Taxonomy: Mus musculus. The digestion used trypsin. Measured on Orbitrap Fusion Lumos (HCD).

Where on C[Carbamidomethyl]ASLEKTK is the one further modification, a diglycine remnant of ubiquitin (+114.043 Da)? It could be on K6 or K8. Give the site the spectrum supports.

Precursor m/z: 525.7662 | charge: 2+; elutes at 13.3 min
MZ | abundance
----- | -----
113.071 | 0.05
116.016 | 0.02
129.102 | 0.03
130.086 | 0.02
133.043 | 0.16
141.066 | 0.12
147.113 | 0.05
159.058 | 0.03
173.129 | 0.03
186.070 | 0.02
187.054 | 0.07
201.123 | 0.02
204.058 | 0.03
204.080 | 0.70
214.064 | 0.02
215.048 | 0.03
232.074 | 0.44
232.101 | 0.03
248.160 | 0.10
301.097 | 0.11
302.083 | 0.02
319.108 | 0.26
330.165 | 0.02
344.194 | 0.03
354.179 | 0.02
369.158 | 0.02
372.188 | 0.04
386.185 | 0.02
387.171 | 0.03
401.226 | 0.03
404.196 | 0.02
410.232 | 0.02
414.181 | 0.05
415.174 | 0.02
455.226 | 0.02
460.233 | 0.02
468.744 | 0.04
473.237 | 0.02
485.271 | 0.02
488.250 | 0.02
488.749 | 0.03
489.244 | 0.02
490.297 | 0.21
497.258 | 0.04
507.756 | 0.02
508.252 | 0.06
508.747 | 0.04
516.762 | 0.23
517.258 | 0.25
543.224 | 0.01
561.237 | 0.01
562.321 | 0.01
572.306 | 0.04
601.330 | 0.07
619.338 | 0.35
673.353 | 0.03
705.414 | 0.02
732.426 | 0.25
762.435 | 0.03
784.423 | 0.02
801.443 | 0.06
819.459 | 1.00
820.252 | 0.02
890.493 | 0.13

ion(s): y1 at 147.113 and y2 at 248.160 | fits: K6 | does not fit: K8. Localized to K6: C[Carbamidomethyl]ASLEK[GG]TK.

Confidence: 99%
Marked peaks: y1-H2O (129.102), y1-NH3 (130.086), a1 (133.043), y1 (147.113), internal-SL-CO (173.129), internal-SL (201.123), a2 (204.080), b2-H2O (214.064), b2 (232.074), y2 (248.160), b3-H2O (301.097), b3 (319.108), internal-SLE (330.165), internal-K[GG]T (344.194), internal-EK[GG]-H2O (354.179), internal-EK[GG] (372.188), y6-H2O++ (401.226), y6++ (410.232), b4-H2O (414.181), internal-EK[GG]T-H2O (455.226), internal-EK[GG]T (473.237), internal-LEK[GG] (485.271), y3 (490.297), parent-H2O++ (516.762), parent-NH3++ (517.258), b5-H2O (543.224), b5 (561.237), internal-SLEK[GG] (572.306), y4-H2O (601.330), y4 (619.338), y5 (732.426), y6-H2O (801.443), y6 (819.459), y7 (890.493)